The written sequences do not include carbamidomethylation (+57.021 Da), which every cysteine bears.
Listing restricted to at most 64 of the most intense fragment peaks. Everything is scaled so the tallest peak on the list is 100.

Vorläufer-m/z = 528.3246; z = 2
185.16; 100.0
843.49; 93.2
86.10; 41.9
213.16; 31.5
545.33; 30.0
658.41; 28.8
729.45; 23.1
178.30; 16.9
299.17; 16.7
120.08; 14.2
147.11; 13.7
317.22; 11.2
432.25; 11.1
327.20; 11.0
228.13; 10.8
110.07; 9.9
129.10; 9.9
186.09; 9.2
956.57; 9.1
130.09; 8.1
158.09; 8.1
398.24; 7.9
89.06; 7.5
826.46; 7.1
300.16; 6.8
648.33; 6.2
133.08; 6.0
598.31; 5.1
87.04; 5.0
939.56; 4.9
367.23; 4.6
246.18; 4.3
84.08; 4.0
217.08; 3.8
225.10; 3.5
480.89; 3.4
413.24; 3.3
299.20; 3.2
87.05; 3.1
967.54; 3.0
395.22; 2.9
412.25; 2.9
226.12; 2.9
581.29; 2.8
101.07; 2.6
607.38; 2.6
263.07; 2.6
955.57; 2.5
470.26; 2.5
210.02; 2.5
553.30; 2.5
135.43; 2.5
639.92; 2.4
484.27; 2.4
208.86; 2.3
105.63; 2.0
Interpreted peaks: 147.11 [y1] | 246.18 [y2] | 317.22 [y3] | 432.25 [y4] | 545.33 [y5] | 658.41 [y6] | 729.45 [y7] | 843.49 [y8] | 956.57 [y9] | 213.16 [b2] | 327.20 [b3] | 398.24 [b4] | 129.10 [y1-H2O] | 130.09 [y1-NH3] | 826.46 [y8-NH3] | 413.24 [y8-H2O++] | 939.56 [y9-NH3] | 607.38 [b6-NH3] | 185.16 [a2] | 299.20 [a3] | 158.09 [internal-NA-CO] | 186.09 [internal-NA] | 228.13 [internal-LN] | 299.17 [internal-LNA] | 300.16 [internal-LDA] | 412.25 [internal-LNAI] | 84.08 [Imm-K-NH3] | 86.10 [Imm-L/I] | 87.05 [Imm-N]
Call: VLNAILDAVK (confidence 99%)
Modifications: none
Chemical formula: C48H86N12O14
Monoisotopic mass: 1054.6386 Da
Mass error: -3.8 ppm
Bond coverage: 9 of 9
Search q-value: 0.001
Cleavage: one end was not made by the enzyme
Order not shown by the fragments: none

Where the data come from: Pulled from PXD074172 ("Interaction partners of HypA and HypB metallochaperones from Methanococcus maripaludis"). Species: Methanococcus maripaludis. Recorded for this sample: material: Strep-Tactin affinity-purified protein complexes. Cleaved with trypsin. The data come from Orbitrap Fusion Lumos.